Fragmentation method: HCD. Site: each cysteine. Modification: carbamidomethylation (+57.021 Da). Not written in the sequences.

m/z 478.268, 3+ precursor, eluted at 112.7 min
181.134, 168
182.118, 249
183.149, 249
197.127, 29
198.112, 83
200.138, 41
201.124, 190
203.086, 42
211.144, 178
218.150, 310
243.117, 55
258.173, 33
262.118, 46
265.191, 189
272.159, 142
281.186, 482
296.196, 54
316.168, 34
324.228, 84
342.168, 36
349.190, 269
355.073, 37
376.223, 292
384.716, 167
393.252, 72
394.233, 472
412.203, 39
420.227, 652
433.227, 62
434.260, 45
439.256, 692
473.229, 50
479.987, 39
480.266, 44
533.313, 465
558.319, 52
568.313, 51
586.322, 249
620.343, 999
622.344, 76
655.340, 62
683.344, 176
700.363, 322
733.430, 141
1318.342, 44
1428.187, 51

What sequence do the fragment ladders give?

Precursor (3+) at m/z 478.268: neutral mass 1431.782 Da.

y ions, from the C-terminus, starting at water plus a proton (19.018):
y2 218.150: +199.132 = possibly A + K
y3 349.190: +131.040 = M
y4 420.227: +71.037 = A
y5 533.313: +113.086 = L/I
y6 620.343: +87.030 = S
y7 733.430: +113.087 = L/I
Delta (MH+ - last y): 699.36 = a gap, left open

From a start of one proton (1.007), the b ions read from the N-terminal end:
b2 211.144: +210.137 = possibly L/I + P
b3 324.228: +113.084 = L/I
b4 439.256: +115.028 = D
b5 586.322: +147.066 = F
b6 700.363: +114.041 = N

The steps fix [210.137 Da]LDFNLSLAM[199.132 Da], where a mass stands for residues that they leave open. Read L as L or I.

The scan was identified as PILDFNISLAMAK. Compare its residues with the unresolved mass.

210.137 Da is PI, whose residues add up to 210.137.
199.132 Da is AK, whose residues add up to 199.132.
Calculated mass 1431.780 Da; observed 1431.782 Da.

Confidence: firm
Fragment assignments:
* 218.150 = y(2)
* 349.190 = y(3)
* 420.227 = y(4)
* 533.313 = y(5)
* 620.343 = y(6)
* 733.430 = y(7)
* 211.144 = b(2)
* 324.228 = b(3)
* 439.256 = b(4)
* 586.322 = b(5)
* 700.363 = b(6)
* 200.138 = y(2)-H2O
* 201.124 = y(2)-NH3
* 568.313 = b(5)-H2O
* 683.344 = b(6)-NH3
* 183.149 = a(2)
* 203.086 = internal AM
* 262.118 = internal FN
* 272.159 = internal SLA
* 316.168 = internal LAM